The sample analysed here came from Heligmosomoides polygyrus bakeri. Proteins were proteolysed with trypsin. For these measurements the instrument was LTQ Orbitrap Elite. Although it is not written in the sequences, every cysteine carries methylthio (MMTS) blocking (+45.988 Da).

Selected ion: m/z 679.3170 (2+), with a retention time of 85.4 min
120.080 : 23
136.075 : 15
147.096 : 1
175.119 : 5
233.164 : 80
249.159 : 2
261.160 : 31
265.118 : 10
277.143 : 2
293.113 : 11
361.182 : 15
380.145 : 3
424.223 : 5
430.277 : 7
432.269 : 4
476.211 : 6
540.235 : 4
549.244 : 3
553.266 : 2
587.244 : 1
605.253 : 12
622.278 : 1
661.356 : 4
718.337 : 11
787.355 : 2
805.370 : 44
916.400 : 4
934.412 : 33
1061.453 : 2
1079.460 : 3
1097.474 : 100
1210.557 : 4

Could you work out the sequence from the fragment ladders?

The 2+ precursor ion, m/z 679.3170, has neutral mass 1356.619 Da.

y series read C-terminus first; origin at water plus a proton (19.018):
y1 175.119: +156.101 = R
y ion 361.182: +186.063 = a gap (could be W, or A + D, or E + G, in either order)
y ion 476.211: +115.029 = D
y ion 605.253: +129.042 = E
y ion 718.337: +113.084 = L/I
y ion 805.370: +87.033 = S
y ion 934.412: +129.042 = E
y ion 1097.474: +163.062 = Y
y ion 1210.557: +113.083 = L/I
Final y -> MH+: 147.07 = F

b series (read from the N-terminus; start 1.007, a proton):
b2 261.160: +260.153 = a gap (could be F + L/I, in either order)
b3 424.223: +163.063 = Y
b4 553.266: +129.043 = E

These singly charged ions give only part of the sequence: FLYESLED[186.063]R. Mass does not tell L from I, so L stands for either.

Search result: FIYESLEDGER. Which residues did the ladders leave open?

186.063: GE, 186.064 by calculation
Whole peptide: calculated 1356.620 Da, measured 1356.619.

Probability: 0.99
Peak identities: [(120.080, "F immonium"), (136.075, "Y immonium"), (175.119, "y1"), (233.164, "a2"), (261.160, "b2"), (265.118, "internal-YE-CO"), (293.113, "internal-YE"), (361.182, "y3"), (380.145, "internal-YES"), (424.223, "b3"), (476.211, "y4"), (540.235, "y9-H2O++"), (549.244, "y9++"), (553.266, "b4"), (587.244, "y5-H2O"), (605.253, "y5"), (718.337, "y6"), (787.355, "y7-H2O"), (805.370, "y7"), (916.400, "y8-H2O"), (934.412, "y8"), (1079.460, "y9-H2O"), (1097.474, "y9"), (1210.557, "y10")]